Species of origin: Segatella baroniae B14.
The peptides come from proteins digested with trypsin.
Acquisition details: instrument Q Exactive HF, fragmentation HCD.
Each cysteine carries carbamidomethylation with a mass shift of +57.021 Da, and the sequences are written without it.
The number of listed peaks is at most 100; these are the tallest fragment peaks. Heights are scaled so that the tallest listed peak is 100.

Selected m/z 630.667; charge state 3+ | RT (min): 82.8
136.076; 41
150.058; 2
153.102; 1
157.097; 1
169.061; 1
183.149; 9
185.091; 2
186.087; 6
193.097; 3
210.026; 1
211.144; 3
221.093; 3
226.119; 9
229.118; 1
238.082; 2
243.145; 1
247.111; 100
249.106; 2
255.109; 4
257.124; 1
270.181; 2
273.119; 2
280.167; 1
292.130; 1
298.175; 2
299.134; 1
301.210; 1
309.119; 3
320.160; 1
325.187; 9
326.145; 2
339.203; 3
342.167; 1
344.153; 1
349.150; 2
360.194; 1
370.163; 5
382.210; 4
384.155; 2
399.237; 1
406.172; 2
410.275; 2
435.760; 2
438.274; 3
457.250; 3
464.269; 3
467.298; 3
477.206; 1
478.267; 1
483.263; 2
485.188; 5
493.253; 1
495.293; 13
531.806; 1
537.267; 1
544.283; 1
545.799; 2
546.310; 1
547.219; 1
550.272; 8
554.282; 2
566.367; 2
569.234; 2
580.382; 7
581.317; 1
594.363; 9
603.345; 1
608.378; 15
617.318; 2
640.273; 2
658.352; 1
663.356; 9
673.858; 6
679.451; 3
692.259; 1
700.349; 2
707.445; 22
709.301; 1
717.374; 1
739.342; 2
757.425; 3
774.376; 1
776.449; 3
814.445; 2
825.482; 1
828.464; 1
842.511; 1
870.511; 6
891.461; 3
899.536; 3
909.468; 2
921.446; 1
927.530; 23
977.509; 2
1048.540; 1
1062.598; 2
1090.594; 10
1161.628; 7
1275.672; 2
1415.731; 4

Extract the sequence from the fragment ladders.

The precursor sits at m/z 630.667 with charge 3+, so the neutral mass is 1888.979 Da.

y ladder, read from the C-terminal end, beginning with water plus a proton (19.018):
y1 150.058: +131.040 = M
y2 247.111: +97.053 = P
y3 360.194: +113.083 = L/I
y4 457.250: +97.056 = P
y5 544.283: +87.033 = S
Taking the last y ion from MH+ leaves 1345.70 = a gap, not read here

Here is the b series, read from the N-terminus and starting from a proton (1.007):
b2 211.144: +210.137 = a gap, perhaps L/I + P
b3 339.203: +128.059 = Q
b4 438.274: +99.071 = V
b5 495.293: +57.019 = G
b6 608.378: +113.085 = L/I
b7 707.445: +99.067 = V
b8 870.511: +163.066 = Y
b9 927.530: +57.019 = G
b10 1090.594: +163.064 = Y
b11 1161.628: +71.034 = A
b12 1275.672: +114.044 = N

The complement of y 544.283 lies 71.04 from b 1275.672: A

So far the sequence reads <gap 210.137>QVGLVYGYANASPLPM, with masses in place of the unread parts. L = Leu or Ile.

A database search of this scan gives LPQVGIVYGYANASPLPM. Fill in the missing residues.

210.137 = LP (calculated 210.137)
The peptide's calculated mass is 1888.976 Da.

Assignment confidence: 98%
Ions assigned: 136.076 immonium Y; 150.058 y1+; 157.097 int VG; 183.149 a2+; 185.091 int SP; 186.087 int AN; 193.097 int YG-CO; 211.144 b2+; 221.093 int YG; 226.119 int PQ; 247.111 y2+; 255.109 int NAS-H2O; 257.124 int ANA; 270.181 int VGI; 273.119 int NAS; 280.167 int SPL-H2O; 292.130 int GYA; 298.175 int SPL; 320.160 int VYG; 325.187 int PQV; 339.203 b3+; 349.150 int YAN; 360.194 y3+; 382.210 int PQVG; 384.155 int YGY; 406.172 int GYAN; 410.275 a4+; 438.274 b4+; 457.250 y4+; 467.298 a5+; 478.267 b5-NH3+; 495.293 b5+; 544.283 y5+; 580.382 a6+; 594.363 int PQVGIV; 608.378 b6+; 679.451 a7+; 707.445 b7+; 842.511 a8+; 870.511 b8+; 899.536 a9+; 927.530 b9+; 1062.598 a10+; 1090.594 b10+; 1161.628 b11+; 1275.672 b12+; 1415.731 b14-H2O+